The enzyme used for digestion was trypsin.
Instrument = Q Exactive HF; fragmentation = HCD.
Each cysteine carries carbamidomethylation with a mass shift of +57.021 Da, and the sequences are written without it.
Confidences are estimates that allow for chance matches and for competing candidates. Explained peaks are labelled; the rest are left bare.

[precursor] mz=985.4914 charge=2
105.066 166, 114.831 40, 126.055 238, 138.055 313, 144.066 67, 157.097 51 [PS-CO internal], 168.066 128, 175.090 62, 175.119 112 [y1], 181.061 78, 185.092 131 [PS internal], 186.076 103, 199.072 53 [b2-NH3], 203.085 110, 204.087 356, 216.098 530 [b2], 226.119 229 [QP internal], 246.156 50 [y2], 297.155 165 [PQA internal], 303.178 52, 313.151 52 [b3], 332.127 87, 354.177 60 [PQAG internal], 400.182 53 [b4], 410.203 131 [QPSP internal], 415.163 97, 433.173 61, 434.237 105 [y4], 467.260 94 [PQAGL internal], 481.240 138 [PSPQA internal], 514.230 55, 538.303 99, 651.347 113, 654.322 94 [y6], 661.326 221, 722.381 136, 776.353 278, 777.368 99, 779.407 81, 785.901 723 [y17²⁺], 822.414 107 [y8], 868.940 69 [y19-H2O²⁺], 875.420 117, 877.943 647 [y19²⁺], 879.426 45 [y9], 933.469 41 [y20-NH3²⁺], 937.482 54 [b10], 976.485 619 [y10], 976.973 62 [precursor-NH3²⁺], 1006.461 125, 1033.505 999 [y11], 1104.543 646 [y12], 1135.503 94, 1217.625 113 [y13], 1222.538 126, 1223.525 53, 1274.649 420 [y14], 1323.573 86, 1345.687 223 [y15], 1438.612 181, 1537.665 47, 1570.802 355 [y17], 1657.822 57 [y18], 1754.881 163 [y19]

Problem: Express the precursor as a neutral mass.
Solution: Neutral mass = 2 × (m/z − 1.00728) = 1968.968 Da.

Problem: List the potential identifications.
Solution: SQPSPQAGLAGPGPAGYSTAR
Certainty: 99%